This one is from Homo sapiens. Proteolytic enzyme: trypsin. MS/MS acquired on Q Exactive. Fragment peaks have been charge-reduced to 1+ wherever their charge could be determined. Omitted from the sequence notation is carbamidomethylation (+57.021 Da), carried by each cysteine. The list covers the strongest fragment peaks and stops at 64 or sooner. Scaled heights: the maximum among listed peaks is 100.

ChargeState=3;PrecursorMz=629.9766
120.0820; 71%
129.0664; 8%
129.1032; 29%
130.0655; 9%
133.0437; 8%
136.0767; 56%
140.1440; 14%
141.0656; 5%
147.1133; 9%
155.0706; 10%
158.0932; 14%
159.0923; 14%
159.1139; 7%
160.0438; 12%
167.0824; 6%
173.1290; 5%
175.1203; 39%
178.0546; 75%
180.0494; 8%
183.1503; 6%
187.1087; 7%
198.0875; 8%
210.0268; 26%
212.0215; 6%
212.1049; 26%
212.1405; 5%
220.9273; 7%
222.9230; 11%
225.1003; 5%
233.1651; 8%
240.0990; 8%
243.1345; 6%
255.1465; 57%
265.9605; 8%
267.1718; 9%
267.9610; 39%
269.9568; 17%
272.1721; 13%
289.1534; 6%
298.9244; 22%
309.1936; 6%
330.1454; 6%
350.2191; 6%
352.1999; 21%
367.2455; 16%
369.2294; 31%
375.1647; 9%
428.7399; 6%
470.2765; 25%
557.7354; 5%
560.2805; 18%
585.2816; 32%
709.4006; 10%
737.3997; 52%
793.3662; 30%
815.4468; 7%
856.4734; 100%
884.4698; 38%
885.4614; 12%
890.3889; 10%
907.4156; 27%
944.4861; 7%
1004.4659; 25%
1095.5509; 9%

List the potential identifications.
PLRPSEGFPNYCTPPR (very strong)

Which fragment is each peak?
y_1: 175.1203
y_2: 272.1721
y_3: 369.2294
y_4: 470.2765
y_6: 793.3662
y_7: 907.4156
y_8: 1004.4659
b_3: 367.2455
b_7: 737.3997
b_8: 884.4698
b_10: 1095.5509
y_1-NH3: 158.0932
y_2-NH3: 255.1465
y_3-NH3: 352.1999
y_7-NH3: 890.3889
b_3-NH3: 350.2191
a_2: 183.1503
a_7: 709.4006
a_8: 856.4734
int(PN): 212.1049
imm(F): 120.0820
imm(C(cam)): 133.0437
imm(Y): 136.0767

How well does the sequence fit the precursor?
The error is -0.9 ppm relative to the theoretical m/z of 629.9772.

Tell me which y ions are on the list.
y1, y2, y3, y4, y6, y7 and y8.